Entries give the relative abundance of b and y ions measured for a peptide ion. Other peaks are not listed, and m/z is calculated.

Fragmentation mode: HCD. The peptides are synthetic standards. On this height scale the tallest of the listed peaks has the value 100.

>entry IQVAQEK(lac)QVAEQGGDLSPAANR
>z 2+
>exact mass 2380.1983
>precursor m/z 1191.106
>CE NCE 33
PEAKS
Mz 175.119, rel_int 29, assignment y(1)+
Mz 242.150, rel_int 66, assignment b(2)+
Mz 289.162, rel_int 14, assignment y(2)+
Mz 341.218, rel_int 25, assignment b(3)+
Mz 360.199, rel_int 23, assignment y(3)+
Mz 412.255, rel_int 10, assignment b(4)+
Mz 431.236, rel_int 7, assignment y(4)+
Mz 528.289, rel_int 100, assignment y(5)+
Mz 615.321, rel_int 41, assignment y(6)+
Mz 669.357, rel_int 10, assignment b(6)+
Mz 728.405, rel_int 51, assignment y(7)+
Mz 843.432, rel_int 12, assignment y(8)+
Mz 869.473, rel_int 9, assignment b(7)+
Mz 900.453, rel_int 14, assignment y(9)+
Mz 957.475, rel_int 53, assignment y(10)+
Mz 997.531, rel_int 11, assignment b(8)+
Mz 1085.533, rel_int 40, assignment y(11)+
Mz 1096.600, rel_int 7, assignment b(9)+
Mz 1214.576, rel_int 55, assignment y(12)+
Mz 1285.613, rel_int 89, assignment y(13)+
Mz 1384.682, rel_int 46, assignment y(14)+
Mz 1512.740, rel_int 31, assignment y(15)+
Mz 1712.856, rel_int 26, assignment y(16)+
Mz 1841.899, rel_int 13, assignment y(17)+

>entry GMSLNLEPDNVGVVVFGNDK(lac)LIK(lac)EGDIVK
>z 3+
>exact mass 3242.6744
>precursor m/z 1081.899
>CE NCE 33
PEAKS
Mz 147.113, rel_int 22, assignment y(1)+
Mz 189.069, rel_int 6, assignment b(2)+
Mz 246.181, rel_int 21, assignment y(2)+
Mz 276.101, rel_int 12, assignment b(3)+
Mz 359.265, rel_int 10, assignment y(3)+
Mz 389.185, rel_int 2, assignment b(4)+
Mz 474.292, rel_int 8, assignment y(4)+
Mz 487.282, rel_int 2, assignment y(8)++
Mz 503.228, rel_int 7, assignment b(5)+
Mz 531.314, rel_int 48, assignment y(5)+
Mz 616.312, rel_int 15, assignment b(6)+
Mz 660.356, rel_int 51, assignment y(6)+
Mz 745.355, rel_int 17, assignment b(7)+
Mz 860.462, rel_int 100, assignment y(14)++
Mz 860.472, rel_int 100, assignment y(7)+
Mz 973.556, rel_int 60, assignment y(8)+
Mz 1071.478, rel_int 6, assignment b(10)+
Mz 1086.641, rel_int 44, assignment y(9)+
Mz 1170.546, rel_int 9, assignment b(11)+
Mz 1227.567, rel_int 22, assignment b(12)+
Mz 1286.757, rel_int 23, assignment y(10)+
Mz 1326.636, rel_int 20, assignment b(13)+
Mz 1401.784, rel_int 13, assignment y(11)+
Mz 1425.704, rel_int 6, assignment b(14)+
Mz 1515.826, rel_int 13, assignment y(12)+
Mz 1524.773, rel_int 2, assignment b(15)+
Mz 1572.848, rel_int 46, assignment y(13)+
Mz 1719.916, rel_int 32, assignment y(14)+
Mz 1818.985, rel_int 12, assignment y(15)+
Mz 1918.053, rel_int 5, assignment y(16)+
Mz 1957.932, rel_int 2, assignment b(19)+

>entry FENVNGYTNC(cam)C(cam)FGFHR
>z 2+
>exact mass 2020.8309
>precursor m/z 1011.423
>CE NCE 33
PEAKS
Mz 175.119, rel_int 45, assignment y(1)+
Mz 277.118, rel_int 81, assignment b(2)+
Mz 312.178, rel_int 32, assignment y(2)+
Mz 391.161, rel_int 88, assignment b(3)+
Mz 459.246, rel_int 11, assignment y(3)+
Mz 490.230, rel_int 17, assignment b(4)+
Mz 516.268, rel_int 35, assignment y(4)+
Mz 599.748, rel_int 6, assignment y(9)++
Mz 661.294, rel_int 5, assignment b(6)+
Mz 663.336, rel_int 24, assignment y(5)+
Mz 709.790, rel_int 3, assignment y(11)++
Mz 766.812, rel_int 5, assignment y(12)++
Mz 823.367, rel_int 20, assignment y(6)+
Mz 824.357, rel_int 6, assignment b(7)+
Mz 873.367, rel_int 5, assignment y(14)++
Mz 983.397, rel_int 29, assignment y(7)+
Mz 1097.440, rel_int 57, assignment y(8)+
Mz 1198.488, rel_int 98, assignment y(9)+
Mz 1199.479, rel_int 49, assignment b(10)+
Mz 1361.551, rel_int 32, assignment y(10)+
Mz 1418.573, rel_int 92, assignment y(11)+
Mz 1532.616, rel_int 100, assignment y(12)+
Mz 1631.684, rel_int 8, assignment y(13)+
Mz 1745.727, rel_int 7, assignment y(14)+

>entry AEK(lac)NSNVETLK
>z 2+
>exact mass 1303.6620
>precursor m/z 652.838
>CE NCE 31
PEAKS
Mz 147.113, rel_int 89, assignment y(1)+
Mz 201.087, rel_int 49, assignment b(2)+
Mz 260.197, rel_int 37, assignment y(2)+
Mz 295.181, rel_int 1, assignment y(5)++
Mz 361.245, rel_int 38, assignment y(3)+
Mz 401.203, rel_int 42, assignment b(3)+
Mz 490.287, rel_int 56, assignment y(4)+
Mz 552.798, rel_int 39, assignment y(9)++
Mz 589.356, rel_int 16, assignment y(5)+
Mz 602.278, rel_int 10, assignment b(5)+
Mz 617.320, rel_int 7, assignment y(10)++
Mz 703.398, rel_int 13, assignment y(6)+
Mz 790.430, rel_int 55, assignment y(7)+
Mz 815.389, rel_int 3, assignment b(7)+
Mz 904.473, rel_int 100, assignment y(8)+
Mz 944.432, rel_int 1, assignment b(8)+
Mz 1104.589, rel_int 45, assignment y(9)+
Mz 1158.564, rel_int 1, assignment b(10)+

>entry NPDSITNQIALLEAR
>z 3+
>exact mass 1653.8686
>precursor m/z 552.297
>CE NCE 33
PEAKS
Mz 175.119, rel_int 12, assignment y(1)+
Mz 212.103, rel_int 5, assignment b(2)+
Mz 246.156, rel_int 21, assignment y(2)+
Mz 301.187, rel_int 1, assignment y(5)++
Mz 327.130, rel_int 6, assignment b(3)+
Mz 375.199, rel_int 11, assignment y(3)+
Mz 414.162, rel_int 6, assignment b(4)+
Mz 488.283, rel_int 29, assignment y(4)+
Mz 527.246, rel_int 10, assignment b(5)+
Mz 601.367, rel_int 37, assignment y(5)+
Mz 628.294, rel_int 11, assignment b(6)+
Mz 672.404, rel_int 100, assignment y(6)+
Mz 742.337, rel_int 4, assignment b(7)+
Mz 785.488, rel_int 17, assignment y(7)+
Mz 870.395, rel_int 19, assignment b(8)+
Mz 913.547, rel_int 1, assignment y(8)+
Mz 983.479, rel_int 1, assignment b(9)+
Mz 1027.589, rel_int 1, assignment y(9)+
Mz 1054.516, rel_int 1, assignment b(10)+

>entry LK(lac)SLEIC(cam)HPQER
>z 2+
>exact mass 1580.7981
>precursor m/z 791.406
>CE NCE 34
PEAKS
Mz 175.119, rel_int 83, assignment y(1)+
Mz 314.207, rel_int 60, assignment b(2)+
Mz 401.239, rel_int 48, assignment b(3)+
Mz 529.273, rel_int 100, assignment y(4)+
Mz 666.332, rel_int 43, assignment y(5)+
Mz 1278.651, rel_int 20, assignment b(10)+
Mz 1468.721, rel_int 9, assignment y(11)+

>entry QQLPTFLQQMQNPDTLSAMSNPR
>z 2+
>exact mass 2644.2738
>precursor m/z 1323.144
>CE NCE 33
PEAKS
Mz 175.119, rel_int 10, assignment y(1)+
Mz 257.124, rel_int 42, assignment b(2)+
Mz 272.172, rel_int 32, assignment y(2)+
Mz 370.208, rel_int 24, assignment b(3)+
Mz 386.215, rel_int 9, assignment y(3)+
Mz 473.247, rel_int 19, assignment y(4)+
Mz 604.287, rel_int 18, assignment y(5)+
Mz 675.324, rel_int 17, assignment y(6)+
Mz 715.377, rel_int 17, assignment b(6)+
Mz 762.356, rel_int 38, assignment y(7)+
Mz 828.461, rel_int 6, assignment b(7)+
Mz 875.440, rel_int 16, assignment y(8)+
Mz 976.488, rel_int 59, assignment y(9)+
Mz 1091.515, rel_int 7, assignment y(10)+
Mz 1188.568, rel_int 100, assignment y(11)+
Mz 1302.611, rel_int 38, assignment y(12)+
Mz 1430.669, rel_int 26, assignment y(13)+
Mz 1561.710, rel_int 25, assignment y(14)+
Mz 1689.768, rel_int 17, assignment y(15)+
Mz 1817.827, rel_int 17, assignment y(16)+
Mz 1930.911, rel_int 9, assignment y(17)+